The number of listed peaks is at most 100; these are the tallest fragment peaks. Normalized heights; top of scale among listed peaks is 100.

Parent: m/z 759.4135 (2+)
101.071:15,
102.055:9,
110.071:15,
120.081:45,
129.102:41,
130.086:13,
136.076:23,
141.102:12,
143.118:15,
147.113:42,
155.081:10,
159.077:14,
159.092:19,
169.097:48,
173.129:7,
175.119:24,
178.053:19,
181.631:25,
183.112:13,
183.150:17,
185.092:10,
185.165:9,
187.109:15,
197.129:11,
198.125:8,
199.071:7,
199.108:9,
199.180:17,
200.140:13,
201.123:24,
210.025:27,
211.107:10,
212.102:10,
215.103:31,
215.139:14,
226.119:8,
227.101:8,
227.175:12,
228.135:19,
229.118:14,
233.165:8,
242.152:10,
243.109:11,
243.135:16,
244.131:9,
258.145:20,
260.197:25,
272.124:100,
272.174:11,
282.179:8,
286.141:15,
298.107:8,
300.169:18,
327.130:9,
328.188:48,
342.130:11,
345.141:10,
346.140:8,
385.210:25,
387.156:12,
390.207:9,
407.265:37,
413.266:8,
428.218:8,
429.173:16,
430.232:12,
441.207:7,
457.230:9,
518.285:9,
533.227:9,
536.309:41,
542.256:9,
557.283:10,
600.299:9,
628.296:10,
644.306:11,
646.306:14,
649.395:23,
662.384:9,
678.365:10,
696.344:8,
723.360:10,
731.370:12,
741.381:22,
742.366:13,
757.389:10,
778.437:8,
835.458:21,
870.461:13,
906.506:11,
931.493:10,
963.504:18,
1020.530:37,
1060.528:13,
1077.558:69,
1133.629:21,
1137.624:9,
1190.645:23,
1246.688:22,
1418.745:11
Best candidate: VDLLNQE[+57.0215]IEFLK
Match probability: 0.80
Identified fragments:
Imm-Q: 101.071
Imm-E: 102.055
Imm-F: 120.081
y1-H2O: 129.102
y1-NH3: 130.086
y1: 147.113
a2: 187.109
b2: 215.103
y2: 260.197
b3: 328.188
y3: 407.265
internal NQE[+57.0215]: 429.173
y4: 536.309
internal LNQE[+57.0215]: 542.256
y5: 649.395
y6: 835.458
y7: 963.504
y8-NH3: 1060.528
y8: 1077.558
y9: 1190.645
y11: 1418.745

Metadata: The sample derives from Mus musculus. Conditions of this sample: material: keratinocytes; genotype: Cre-inducible TurboID-MAP3K1 transgenic. Protease for the digest: trypsin. Instrument and fragmentation method: Orbitrap Eclipse, HCD.